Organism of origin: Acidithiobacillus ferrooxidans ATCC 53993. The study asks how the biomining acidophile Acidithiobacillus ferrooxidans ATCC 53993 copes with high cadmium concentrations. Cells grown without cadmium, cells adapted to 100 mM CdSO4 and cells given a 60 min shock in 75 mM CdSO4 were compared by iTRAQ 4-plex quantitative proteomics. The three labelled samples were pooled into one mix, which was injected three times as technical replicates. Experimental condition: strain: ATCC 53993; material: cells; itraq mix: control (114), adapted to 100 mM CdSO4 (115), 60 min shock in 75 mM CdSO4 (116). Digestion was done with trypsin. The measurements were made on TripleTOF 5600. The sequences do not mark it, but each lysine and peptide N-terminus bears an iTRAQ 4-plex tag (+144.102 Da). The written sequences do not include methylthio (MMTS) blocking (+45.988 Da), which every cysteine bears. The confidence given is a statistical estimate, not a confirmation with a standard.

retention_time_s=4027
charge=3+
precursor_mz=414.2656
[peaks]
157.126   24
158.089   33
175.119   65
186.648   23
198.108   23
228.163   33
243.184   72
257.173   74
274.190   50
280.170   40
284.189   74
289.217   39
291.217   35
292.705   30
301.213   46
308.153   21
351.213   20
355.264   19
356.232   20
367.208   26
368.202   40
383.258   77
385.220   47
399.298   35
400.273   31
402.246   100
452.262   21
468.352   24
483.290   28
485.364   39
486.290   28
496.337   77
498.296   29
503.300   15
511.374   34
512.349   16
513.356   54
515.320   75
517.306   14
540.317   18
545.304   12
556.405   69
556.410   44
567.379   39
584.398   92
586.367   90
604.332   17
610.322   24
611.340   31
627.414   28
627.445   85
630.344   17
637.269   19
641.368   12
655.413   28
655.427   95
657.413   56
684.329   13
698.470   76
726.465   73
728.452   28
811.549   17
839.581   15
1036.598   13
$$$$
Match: RVLAAALQVR (prob. 99%)
Modified residues: only the fixed ones; Mass error: -11.9 ppm; Explained intensity: 57%; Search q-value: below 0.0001; Protein match: UDP-N-acetylglucosamine 3-dehydrogenase (gnnA, B7JA34); Location: 295-304; Species: Acidithiobacillus ferrooxidans; Observed mass: 1239.775 Da; Order taken from the database: none
Peak annotations: 158.089 is y_1-NH3, 175.119 is y_1, 274.190 is y_2, 284.189 is b_4-NH3++, 292.705 is b_4++, 301.213 is b_1, 383.258 is b_2-NH3, 385.220 is y_3-NH3, 400.273 is b_2, 402.246 is y_3, 485.364 is a_3, 496.337 is b_3-NH3, 498.296 is y_4-NH3, 513.356 is b_3, 515.320 is y_4, 556.405 is a_4, 567.379 is b_4-NH3, 584.398 is b_4, 586.367 is y_5, 627.445 is a_5, 655.427 is b_5, 657.413 is y_6, 726.465 is b_6, 728.452 is y_7